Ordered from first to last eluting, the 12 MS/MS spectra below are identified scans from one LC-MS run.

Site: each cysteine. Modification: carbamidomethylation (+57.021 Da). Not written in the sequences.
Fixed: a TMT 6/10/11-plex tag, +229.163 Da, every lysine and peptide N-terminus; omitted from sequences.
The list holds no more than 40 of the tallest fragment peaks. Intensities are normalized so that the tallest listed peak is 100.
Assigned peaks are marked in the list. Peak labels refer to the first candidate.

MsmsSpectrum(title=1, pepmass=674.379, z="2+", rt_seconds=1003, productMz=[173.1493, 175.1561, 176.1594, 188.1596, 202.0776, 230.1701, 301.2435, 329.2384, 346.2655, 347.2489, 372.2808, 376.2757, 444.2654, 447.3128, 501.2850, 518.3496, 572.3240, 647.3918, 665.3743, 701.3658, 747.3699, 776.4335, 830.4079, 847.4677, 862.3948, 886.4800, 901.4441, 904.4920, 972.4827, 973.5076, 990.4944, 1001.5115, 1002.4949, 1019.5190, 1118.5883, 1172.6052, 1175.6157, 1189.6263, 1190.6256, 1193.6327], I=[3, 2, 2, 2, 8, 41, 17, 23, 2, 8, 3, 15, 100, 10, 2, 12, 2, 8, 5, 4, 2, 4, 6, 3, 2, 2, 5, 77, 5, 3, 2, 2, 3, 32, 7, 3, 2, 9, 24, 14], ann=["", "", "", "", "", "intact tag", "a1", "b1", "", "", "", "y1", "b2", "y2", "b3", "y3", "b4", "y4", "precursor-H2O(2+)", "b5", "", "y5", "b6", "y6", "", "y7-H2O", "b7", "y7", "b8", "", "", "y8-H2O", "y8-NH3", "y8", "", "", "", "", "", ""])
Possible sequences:
1. VDGAEEAAK (0.99)
Chemical formula: C52[13C]8H100N12[15N]2O20

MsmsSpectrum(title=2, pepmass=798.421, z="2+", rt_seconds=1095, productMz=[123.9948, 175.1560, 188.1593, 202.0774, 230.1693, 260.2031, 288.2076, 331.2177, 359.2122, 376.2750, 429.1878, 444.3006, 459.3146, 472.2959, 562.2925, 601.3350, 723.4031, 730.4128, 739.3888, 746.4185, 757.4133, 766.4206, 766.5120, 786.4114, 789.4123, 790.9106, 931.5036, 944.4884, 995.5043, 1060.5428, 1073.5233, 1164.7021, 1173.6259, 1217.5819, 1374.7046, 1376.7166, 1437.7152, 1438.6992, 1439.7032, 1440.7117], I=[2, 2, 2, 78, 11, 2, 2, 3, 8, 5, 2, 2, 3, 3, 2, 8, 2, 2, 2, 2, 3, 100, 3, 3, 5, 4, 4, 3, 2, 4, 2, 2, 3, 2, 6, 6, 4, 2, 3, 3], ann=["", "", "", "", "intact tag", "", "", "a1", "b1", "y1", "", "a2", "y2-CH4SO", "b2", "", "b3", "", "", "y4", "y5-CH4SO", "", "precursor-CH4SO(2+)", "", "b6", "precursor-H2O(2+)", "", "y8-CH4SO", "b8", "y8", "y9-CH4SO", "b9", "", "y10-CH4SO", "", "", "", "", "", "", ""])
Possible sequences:
1. ELEGGAASEM[Oxidation]K (0.99)
Chemical formula: C61[13C]8H116N14[15N]2O24S

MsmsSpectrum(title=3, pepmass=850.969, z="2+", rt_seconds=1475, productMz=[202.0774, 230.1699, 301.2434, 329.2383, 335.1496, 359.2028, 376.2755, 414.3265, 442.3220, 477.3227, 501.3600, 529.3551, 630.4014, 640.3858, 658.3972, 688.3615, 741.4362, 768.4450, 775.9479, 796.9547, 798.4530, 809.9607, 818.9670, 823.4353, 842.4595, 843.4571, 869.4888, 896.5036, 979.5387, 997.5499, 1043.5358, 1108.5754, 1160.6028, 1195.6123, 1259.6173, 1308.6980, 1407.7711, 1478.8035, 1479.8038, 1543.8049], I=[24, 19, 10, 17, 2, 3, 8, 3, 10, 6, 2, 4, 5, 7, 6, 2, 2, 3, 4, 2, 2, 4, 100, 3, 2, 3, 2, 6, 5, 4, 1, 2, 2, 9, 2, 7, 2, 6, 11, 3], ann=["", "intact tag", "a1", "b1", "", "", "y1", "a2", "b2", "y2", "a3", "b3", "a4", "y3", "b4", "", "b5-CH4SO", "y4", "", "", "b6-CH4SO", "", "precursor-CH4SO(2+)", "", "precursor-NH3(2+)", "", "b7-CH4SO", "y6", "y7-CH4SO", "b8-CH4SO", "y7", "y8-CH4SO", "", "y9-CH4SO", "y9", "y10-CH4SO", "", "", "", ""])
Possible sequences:
1. VISEM[Oxidation]GAQYTK (0.99)
Chemical formula: C69[13C]8H127N15[15N]2O23S

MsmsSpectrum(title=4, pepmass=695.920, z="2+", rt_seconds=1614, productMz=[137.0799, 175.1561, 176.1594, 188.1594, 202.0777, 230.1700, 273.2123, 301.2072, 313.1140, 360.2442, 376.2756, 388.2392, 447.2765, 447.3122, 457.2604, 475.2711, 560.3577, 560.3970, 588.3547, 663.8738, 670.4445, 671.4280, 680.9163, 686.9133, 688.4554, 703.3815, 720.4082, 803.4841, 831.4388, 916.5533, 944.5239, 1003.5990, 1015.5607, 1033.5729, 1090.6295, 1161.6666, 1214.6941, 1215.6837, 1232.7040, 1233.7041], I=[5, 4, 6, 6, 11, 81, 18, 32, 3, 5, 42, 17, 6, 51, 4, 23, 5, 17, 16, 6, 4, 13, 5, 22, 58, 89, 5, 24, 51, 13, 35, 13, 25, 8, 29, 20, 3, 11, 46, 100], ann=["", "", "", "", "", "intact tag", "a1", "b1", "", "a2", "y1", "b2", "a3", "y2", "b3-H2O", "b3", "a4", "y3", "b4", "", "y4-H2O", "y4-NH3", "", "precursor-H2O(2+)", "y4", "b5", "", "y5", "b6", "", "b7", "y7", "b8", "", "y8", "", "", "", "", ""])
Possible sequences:
1. ASSLDQIAK (0.99)
Chemical formula: C55[13C]8H109N13[15N]2O19

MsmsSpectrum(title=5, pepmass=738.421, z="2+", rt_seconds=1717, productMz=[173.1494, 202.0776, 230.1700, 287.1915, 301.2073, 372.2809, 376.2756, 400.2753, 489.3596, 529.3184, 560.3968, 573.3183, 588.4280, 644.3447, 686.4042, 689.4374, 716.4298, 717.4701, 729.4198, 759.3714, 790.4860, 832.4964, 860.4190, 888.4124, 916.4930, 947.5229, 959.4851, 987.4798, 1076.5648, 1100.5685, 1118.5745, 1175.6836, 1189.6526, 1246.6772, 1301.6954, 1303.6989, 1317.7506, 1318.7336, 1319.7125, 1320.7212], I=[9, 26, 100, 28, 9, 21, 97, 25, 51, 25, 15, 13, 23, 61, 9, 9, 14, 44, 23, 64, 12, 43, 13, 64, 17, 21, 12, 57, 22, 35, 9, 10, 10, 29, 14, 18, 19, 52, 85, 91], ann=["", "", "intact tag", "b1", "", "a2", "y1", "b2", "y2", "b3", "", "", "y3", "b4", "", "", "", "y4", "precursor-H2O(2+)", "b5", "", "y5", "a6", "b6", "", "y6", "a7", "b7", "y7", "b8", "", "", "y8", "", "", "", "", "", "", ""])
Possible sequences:
1. GIEDDEVLK (0.99)
Chemical formula: C59[13C]8H112N12[15N]2O22
Likely co-fragmented peptide: AGNTLTEAIK (2+, m/z 738.45): 560.3968 -> y3; 573.3183 -> b4; 686.4042 -> b5; 689.4374 -> y4; 790.4860 -> y5; 916.4930 -> b7; 1175.6836 -> y9

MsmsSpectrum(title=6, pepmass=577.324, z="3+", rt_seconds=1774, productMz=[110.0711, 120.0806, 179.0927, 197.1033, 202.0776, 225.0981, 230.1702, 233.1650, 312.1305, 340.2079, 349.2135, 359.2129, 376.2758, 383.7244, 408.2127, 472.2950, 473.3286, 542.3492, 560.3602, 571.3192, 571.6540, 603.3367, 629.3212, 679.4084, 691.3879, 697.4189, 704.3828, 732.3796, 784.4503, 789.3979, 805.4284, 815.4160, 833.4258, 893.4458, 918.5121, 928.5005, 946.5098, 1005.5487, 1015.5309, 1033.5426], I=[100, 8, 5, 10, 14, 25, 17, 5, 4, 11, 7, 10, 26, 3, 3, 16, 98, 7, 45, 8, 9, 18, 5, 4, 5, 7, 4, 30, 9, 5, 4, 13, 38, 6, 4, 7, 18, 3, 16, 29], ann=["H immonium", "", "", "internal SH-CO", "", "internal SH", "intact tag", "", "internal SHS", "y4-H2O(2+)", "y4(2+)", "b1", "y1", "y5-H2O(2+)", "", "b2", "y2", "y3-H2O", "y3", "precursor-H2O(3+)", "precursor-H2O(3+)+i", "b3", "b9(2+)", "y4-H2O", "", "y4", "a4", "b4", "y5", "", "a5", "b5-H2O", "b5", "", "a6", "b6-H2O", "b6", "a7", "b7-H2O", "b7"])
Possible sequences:
1. EIMETLSHSPK (0.99)
Chemical formula: C70[13C]8H130N16[15N]2O23S

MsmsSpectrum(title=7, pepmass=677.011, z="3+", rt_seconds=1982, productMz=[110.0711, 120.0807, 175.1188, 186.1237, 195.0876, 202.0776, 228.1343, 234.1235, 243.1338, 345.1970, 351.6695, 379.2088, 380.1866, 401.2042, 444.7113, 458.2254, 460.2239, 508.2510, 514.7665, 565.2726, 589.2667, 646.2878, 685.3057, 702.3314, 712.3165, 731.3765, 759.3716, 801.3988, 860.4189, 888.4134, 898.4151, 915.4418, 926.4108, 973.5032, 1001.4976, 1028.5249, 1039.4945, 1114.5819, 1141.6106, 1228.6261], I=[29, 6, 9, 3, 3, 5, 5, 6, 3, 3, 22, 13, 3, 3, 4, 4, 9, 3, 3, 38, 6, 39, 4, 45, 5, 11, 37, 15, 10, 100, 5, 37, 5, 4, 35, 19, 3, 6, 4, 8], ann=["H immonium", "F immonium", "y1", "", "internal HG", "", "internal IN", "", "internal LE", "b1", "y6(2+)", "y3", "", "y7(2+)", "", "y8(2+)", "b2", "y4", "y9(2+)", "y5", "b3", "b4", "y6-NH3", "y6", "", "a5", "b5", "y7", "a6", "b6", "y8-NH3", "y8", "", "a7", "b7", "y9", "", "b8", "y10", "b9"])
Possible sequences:
1. DDEGLEIINVHGEGFR (0.99)
Chemical formula: C85[13C]4H138N23[15N]O30

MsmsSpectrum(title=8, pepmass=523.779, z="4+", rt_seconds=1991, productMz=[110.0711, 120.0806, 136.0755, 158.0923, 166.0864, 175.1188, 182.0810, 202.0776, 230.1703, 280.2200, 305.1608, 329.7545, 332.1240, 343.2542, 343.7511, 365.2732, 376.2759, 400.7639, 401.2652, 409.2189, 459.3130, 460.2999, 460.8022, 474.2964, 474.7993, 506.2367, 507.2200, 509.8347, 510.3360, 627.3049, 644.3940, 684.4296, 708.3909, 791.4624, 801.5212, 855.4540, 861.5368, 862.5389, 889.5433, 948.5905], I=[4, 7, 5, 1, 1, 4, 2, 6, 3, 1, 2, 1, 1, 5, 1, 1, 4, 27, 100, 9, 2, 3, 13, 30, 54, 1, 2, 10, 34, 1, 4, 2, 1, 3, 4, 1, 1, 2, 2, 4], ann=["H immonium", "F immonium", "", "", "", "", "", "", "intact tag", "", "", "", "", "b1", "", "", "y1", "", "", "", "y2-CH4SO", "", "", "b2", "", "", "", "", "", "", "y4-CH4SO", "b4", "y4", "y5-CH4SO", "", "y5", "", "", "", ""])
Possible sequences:
1. LMPLEGETHFNAM[Oxidation]K (0.90)
Chemical formula: C87[13C]8H152N20[15N]2O26S2

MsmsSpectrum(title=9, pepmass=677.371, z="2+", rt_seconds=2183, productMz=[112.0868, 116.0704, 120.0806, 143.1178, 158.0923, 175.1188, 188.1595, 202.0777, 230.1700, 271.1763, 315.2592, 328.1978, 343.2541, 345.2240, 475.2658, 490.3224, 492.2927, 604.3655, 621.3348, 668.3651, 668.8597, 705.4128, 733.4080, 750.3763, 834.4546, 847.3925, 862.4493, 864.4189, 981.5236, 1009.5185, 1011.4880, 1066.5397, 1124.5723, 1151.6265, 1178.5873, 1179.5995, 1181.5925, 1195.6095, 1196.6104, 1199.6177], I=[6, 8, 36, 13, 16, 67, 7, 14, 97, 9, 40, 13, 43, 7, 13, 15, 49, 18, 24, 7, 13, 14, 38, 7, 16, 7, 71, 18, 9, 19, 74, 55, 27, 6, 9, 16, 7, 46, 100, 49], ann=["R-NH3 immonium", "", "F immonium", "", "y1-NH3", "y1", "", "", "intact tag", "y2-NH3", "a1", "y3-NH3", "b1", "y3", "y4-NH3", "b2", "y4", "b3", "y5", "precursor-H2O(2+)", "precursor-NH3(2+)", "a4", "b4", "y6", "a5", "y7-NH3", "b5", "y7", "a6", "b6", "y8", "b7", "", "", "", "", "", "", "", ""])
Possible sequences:
1. IFNEEFGIR (0.99)
Chemical formula: C60[13C]4H97N14[15N]O17

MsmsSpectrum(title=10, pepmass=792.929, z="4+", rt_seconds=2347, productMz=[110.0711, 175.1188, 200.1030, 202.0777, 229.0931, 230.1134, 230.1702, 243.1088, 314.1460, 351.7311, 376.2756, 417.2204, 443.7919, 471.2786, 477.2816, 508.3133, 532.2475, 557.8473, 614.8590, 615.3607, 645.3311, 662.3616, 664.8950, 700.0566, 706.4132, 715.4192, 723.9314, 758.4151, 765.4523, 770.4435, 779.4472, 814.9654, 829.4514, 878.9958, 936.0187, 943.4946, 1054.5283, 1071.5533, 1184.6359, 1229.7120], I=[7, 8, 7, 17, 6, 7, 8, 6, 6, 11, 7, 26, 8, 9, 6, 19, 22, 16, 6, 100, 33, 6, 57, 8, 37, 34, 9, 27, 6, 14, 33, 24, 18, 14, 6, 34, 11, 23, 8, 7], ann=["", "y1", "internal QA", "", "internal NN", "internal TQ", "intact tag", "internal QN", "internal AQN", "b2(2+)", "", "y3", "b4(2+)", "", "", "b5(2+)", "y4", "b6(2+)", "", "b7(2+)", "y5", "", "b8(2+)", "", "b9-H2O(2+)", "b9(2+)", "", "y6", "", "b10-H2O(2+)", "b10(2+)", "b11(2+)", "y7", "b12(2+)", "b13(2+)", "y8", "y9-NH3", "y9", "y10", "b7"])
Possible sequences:
1. KDAIEVDVTQAQNNLQNAIIDNQR (0.99)
Chemical formula: C128[13C]8H228N38[15N]2O46

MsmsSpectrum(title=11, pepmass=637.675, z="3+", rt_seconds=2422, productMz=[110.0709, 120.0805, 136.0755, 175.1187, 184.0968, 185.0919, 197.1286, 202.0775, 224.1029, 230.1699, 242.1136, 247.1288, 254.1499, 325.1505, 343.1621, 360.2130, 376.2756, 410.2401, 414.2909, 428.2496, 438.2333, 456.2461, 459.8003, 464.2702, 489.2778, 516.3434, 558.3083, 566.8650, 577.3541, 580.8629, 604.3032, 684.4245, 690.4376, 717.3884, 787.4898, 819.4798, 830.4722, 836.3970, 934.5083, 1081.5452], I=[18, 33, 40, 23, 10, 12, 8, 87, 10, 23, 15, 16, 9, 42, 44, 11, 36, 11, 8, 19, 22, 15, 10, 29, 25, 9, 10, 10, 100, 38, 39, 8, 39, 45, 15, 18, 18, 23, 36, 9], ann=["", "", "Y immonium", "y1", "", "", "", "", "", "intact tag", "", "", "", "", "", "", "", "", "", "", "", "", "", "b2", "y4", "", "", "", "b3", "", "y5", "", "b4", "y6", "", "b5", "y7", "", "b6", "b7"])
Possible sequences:
1. YAILEDM[Oxidation]LLDQSVR (0.99)
Chemical formula: C81[13C]4H140N19[15N]O27S

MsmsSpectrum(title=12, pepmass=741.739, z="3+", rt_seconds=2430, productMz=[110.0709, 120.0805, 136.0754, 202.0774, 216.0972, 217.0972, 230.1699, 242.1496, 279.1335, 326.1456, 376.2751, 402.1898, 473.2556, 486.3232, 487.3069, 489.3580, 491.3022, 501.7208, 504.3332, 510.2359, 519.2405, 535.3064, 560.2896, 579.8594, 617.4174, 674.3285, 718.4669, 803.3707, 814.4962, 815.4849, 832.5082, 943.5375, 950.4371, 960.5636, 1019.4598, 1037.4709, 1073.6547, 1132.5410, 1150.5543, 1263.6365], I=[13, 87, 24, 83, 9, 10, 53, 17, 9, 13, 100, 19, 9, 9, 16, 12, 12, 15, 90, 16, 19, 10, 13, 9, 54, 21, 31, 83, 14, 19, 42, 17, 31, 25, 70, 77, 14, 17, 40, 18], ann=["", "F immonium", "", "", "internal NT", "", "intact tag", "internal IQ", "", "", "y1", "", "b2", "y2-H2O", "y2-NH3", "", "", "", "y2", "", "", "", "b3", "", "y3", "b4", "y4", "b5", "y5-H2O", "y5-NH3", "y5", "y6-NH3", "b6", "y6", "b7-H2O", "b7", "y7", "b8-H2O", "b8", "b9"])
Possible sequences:
1. ENSNEFSIIQNTLQK (0.99)
Chemical formula: C91[13C]8H161N23[15N]2O32

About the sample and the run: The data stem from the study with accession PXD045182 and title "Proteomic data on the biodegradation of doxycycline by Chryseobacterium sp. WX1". The specimen is from Chryseobacterium sp. P567. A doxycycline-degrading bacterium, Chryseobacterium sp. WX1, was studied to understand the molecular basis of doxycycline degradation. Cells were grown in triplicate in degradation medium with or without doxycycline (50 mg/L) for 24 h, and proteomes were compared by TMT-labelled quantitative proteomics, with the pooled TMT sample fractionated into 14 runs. Sample conditions: strain: WX1; material: cells; time: 24 h; medium: doxycycline degradation medium. The digest was prepared with trypsin. How were the spectra acquired? On Orbitrap Exploris 480, using HCD.